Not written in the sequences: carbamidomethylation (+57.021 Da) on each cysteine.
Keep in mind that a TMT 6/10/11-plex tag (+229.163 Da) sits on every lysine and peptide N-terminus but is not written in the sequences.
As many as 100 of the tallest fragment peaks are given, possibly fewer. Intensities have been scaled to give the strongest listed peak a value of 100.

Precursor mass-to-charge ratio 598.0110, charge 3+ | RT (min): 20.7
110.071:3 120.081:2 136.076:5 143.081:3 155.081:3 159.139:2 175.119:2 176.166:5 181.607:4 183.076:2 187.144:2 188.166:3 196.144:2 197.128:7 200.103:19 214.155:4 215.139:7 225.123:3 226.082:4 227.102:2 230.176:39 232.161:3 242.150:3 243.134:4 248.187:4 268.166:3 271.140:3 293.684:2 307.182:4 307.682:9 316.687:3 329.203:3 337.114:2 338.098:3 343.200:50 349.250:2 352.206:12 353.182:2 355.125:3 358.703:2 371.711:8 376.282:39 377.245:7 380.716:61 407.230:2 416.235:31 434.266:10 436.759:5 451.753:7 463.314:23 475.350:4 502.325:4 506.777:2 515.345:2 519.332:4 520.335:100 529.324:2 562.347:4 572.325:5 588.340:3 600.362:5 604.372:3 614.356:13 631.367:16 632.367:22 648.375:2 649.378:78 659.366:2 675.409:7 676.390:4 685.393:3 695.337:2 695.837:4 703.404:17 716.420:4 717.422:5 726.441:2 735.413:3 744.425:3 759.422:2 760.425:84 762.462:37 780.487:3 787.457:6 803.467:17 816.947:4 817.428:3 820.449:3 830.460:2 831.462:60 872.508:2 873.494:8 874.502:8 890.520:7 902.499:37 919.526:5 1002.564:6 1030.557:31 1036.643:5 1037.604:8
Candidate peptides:
  FGPTAGAAQLEGSK 99%
Modified residues: only the fixed ones; Calculated monoisotopic mass: 1790.9932 Da; Intensity explained: 64%; Backbone bonds with an ion: 12 of 13; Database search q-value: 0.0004; Measured neutral mass: 1791.011 Da; Termini: one end was not made by the enzyme
Peak identities: 520.335: y3, 760.425: b6, 649.378: y4, 831.462: b7, 376.282: y1, 902.499: b8, 762.462: y5, 1030.557: b9, 463.314: y2, 632.367: b4, 200.103: internal AQ, 803.467: a7, 703.404: b5, 631.367: y4-H2O, 614.356: b4-H2O, 434.266: b2, 874.502: a8, 873.494: y6-NH3, 377.245: b1, 675.409: a5, 890.520: y6, 215.139: internal LE-CO, 1002.564: a9, 436.759: y6-H2O(2+), 572.325: y10-NH3(2+), 502.325: y3-H2O, 243.134: internal LE, 214.155: internal QL-CO, 232.161: y2(2+), 604.372: a4, 155.081: internal GP, 685.393: b5-H2O, 242.150: internal QL, 225.123: internal LE-H2O, 143.081: internal AA, 120.081: imm. F, 349.250: a1, 872.508: y6-H2O

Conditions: Taxon: Escherichia coli. Conditions of this sample: strain: DH5-alpha; material: cell lysate digest; medium: LB broth. The proteins were cleaved with trypsin. Fragment spectra were generated by HCD and measured on Orbitrap Fusion.